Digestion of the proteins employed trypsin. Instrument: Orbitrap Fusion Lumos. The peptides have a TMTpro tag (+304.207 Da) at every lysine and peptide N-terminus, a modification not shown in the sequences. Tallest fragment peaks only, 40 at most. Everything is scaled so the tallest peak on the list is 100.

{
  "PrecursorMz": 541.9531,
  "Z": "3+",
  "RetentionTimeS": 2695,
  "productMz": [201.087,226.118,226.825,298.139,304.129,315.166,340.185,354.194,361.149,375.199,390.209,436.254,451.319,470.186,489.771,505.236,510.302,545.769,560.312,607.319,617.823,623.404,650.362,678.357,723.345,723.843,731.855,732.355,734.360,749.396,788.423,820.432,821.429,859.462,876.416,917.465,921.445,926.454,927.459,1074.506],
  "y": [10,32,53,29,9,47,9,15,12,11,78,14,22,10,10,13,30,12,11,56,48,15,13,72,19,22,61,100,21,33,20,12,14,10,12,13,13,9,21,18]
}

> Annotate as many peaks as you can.
390.209 y3 +SQR | 505.236 y4 +D | 788.423 y7 +GLI | 917.465 y8 +E | 436.254 b1 +M | 354.194 b3 2+ +RD | 560.312 b7 2+ | 617.823 b8 2+ +D | 876.416 b5-NH3

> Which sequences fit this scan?
MRDEGLIDSQR
Probability: 99%

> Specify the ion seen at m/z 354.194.
Ion b3 2+ is the peak at m/z 354.194: the first 3 residues (MRD), charge 2+.

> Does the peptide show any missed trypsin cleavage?
1, namely after R2.

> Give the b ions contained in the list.
b1, b3, b7 and b8.

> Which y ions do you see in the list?
y3, y4, y7 and y8.